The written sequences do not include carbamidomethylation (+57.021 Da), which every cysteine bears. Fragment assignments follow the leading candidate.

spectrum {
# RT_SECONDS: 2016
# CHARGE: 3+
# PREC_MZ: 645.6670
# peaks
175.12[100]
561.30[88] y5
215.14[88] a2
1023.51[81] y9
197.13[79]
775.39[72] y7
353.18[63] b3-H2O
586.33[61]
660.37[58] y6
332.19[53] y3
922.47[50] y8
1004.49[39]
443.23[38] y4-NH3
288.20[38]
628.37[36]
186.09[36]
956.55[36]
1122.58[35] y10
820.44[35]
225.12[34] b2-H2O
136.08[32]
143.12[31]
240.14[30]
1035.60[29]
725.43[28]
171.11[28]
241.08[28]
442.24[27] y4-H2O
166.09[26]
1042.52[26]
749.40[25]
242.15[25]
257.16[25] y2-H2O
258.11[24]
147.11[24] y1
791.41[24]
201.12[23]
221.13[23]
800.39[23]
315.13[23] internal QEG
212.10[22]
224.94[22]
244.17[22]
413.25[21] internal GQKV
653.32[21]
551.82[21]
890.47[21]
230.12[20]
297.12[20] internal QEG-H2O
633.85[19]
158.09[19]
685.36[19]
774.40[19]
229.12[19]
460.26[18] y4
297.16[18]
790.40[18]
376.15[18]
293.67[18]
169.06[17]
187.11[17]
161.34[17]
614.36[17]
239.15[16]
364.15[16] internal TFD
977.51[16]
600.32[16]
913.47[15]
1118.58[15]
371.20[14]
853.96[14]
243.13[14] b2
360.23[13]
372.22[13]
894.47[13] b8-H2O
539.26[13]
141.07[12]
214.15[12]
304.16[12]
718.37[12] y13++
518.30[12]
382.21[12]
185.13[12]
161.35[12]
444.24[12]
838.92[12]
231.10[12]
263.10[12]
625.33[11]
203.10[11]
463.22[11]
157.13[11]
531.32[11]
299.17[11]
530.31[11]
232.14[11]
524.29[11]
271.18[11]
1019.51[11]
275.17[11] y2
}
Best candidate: ELQEGQKVTFDVTQGQK
Estimated confidence: 99%
Molecular formula: C83H135N23O30
Precursor mass error: +2.4 ppm
Backbone bonds with an ion: 12 of 16
Taxon: Streptomyces peucetius
Neutral mass: 1933.979 Da
Stretches of unproven order: E1-L2, Q3-E4, G5-K7

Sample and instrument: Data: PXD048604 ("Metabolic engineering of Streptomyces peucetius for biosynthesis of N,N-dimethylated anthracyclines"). Biological source: Streptomyces peucetius subsp. caesius. The peptides come from proteins digested with trypsin. Which instrument and fragmentation? Q Exactive HF and HCD.